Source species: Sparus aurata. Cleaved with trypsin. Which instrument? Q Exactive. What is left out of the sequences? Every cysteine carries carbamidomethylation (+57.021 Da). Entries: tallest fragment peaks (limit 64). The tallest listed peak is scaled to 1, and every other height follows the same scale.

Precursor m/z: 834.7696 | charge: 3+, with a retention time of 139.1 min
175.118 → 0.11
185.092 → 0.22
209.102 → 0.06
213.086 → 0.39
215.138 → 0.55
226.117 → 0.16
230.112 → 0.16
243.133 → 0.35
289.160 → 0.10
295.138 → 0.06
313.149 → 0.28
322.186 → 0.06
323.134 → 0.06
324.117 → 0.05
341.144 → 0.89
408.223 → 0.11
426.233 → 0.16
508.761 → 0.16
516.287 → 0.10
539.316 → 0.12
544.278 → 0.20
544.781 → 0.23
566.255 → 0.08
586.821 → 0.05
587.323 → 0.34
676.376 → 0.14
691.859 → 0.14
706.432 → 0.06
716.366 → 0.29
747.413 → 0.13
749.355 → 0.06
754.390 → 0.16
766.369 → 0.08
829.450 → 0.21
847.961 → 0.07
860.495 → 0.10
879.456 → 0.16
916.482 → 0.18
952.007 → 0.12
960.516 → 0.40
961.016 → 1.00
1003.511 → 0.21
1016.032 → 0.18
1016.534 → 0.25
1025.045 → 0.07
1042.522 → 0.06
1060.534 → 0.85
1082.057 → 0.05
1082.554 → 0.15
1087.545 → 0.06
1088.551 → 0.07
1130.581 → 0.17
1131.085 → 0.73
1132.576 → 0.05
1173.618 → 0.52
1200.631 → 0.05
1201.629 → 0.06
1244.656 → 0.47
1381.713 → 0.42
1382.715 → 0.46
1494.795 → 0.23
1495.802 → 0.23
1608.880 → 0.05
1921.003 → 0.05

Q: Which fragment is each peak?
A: y1 = 175.118; internal PD-CO = 185.092; internal HA = 209.102; internal PD = 213.086; a2 = 215.138; internal QP = 226.117; b2 = 243.133; y2 = 289.160; internal PQS-H2O = 295.138; internal PQS = 313.149; internal IHA = 322.186; internal PDQ = 341.144; internal PQSI = 426.233; y4 = 516.287; internal PQSII = 539.316; internal PDQPQ = 566.255; y5 = 587.323; internal PQSIIH = 676.376; y6 = 716.366; y7 = 829.450; y16++ = 847.961; y8 = 916.482; y18-NH3++ = 952.007; y18++ = 960.516; y9 = 1003.511; y19-NH3++ = 1016.032; y19-NH3++ isotope = 1016.534; y10-H2O = 1042.522; y10 = 1060.534; y20++ = 1082.057; y21++ = 1130.581; y11 = 1173.618; y12 = 1244.656; y13 = 1381.713; y13 isotope = 1382.715; y14 = 1494.795; y14 isotope = 1495.802

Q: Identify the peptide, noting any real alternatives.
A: LEPDQPQSIIHALGSSLEANLNR
Confidence: 99%

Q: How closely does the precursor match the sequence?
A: The calculated value is m/z 834.7697, and the resulting error is -0.2 ppm.